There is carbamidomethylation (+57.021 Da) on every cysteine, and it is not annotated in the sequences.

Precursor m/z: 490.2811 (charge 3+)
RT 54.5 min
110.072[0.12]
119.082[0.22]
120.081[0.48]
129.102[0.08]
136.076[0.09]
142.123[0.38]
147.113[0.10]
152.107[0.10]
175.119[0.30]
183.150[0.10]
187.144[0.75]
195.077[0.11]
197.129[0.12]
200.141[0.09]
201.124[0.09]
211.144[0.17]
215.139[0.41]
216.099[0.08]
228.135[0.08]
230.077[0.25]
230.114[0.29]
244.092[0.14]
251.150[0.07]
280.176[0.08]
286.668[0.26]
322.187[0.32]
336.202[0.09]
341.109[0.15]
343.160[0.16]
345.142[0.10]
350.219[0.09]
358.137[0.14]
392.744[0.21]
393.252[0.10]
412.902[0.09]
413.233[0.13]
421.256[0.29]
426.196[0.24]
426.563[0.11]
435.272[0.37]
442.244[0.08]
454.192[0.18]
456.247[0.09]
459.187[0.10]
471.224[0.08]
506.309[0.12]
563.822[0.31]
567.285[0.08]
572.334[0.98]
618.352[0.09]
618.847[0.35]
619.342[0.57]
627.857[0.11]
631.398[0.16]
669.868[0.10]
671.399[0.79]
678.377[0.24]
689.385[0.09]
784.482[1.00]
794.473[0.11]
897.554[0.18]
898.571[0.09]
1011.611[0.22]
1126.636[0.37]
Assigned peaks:
175.119: y1
322.187: y2
435.272: y3
572.334: y4
286.668: y4++
671.399: y5
336.202: y5++
784.482: y6
392.744: y6++
1011.611: y8
506.309: y8++
1126.636: y9
563.822: y9++
627.857: y10++
678.377: y11++
215.139: b2
618.847: y10-H2O++
619.342: y10-NH3++
669.868: y11-NH3++
197.129: b2-H2O
187.144: a2
200.141: internal NI-CO
216.099: internal QD-CO
228.135: internal NI
230.077: internal DN
230.114: internal TQ
244.092: internal QD
251.150: internal HI
343.160: internal DNI
345.142: internal TQD
350.219: internal LVH
358.137: internal QDN
456.247: internal DNIL
459.187: internal TQDN
110.072: imm H
120.081: imm F
Match: ITQDNILVHIFR [0.99]
Chemical formula: C67H109N19O18
Precursor error: +1.1 ppm
Intensity explained: 73%
Bond coverage: 10 of 11
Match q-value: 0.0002
Source protein: Uncharacterized protein (PSYICH_LOCUS2143, A0A9P0CI49)
Position in protein: 97-108
Taxon: Psylliodes chrysocephalus
Measured neutral mass: 1467.821 Da
Order not fixed by the main ion series: N5-I6

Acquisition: The sample material stems from Psylliodes chrysocephalus. Enzyme: trypsin. Fragment spectra were generated by HCD and measured on Q Exactive.